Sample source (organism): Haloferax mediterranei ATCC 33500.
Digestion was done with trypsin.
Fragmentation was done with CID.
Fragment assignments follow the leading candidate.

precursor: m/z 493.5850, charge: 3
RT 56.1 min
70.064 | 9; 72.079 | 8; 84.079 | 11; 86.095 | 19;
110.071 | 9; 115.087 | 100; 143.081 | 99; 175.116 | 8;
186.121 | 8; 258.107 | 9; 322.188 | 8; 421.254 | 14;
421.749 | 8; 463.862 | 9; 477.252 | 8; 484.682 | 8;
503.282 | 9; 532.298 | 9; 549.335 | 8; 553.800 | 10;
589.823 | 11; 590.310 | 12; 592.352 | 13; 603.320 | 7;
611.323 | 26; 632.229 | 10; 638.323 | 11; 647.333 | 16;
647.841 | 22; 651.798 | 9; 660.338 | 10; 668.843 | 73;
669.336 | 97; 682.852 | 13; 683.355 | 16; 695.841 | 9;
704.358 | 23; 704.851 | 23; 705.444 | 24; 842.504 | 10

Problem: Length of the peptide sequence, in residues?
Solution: It contains 12 residues.

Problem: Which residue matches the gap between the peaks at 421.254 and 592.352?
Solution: The distance between the peaks is 171.098, which fits the residue mass of lysine (K) with carbamylation, 171.101.

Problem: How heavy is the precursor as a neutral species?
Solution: Neutral mass = 3 × (m/z − 1.00728) = 1477.733 Da.

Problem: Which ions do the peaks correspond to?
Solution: {"175.12": "y1", "322.19": "y2", "421.25": "y3", "592.35": "y4", "705.44": "y5", "842.50": "y6", "421.75": "y6^2", "503.28": "y7^2", "553.80": "y8^2", "611.32": "y9^2", "668.84": "y10^2", "704.36": "y11^2", "143.08": "b2", "258.11": "b3", "695.84": "y11-NH3^2", "115.09": "a2", "72.08": "Imm-V", "86.10": "Imm-L/I", "110.07": "Imm-H"}

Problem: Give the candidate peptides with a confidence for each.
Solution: AADDTYHLK(carb)VFR
Assignment confidence: good

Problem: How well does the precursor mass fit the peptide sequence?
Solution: Theoretical m/z 493.5844; mass error +1.2 ppm.

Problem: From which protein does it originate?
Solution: Succinate dehydrogenase (sdhB, I3R8D6), residues 50 to 61.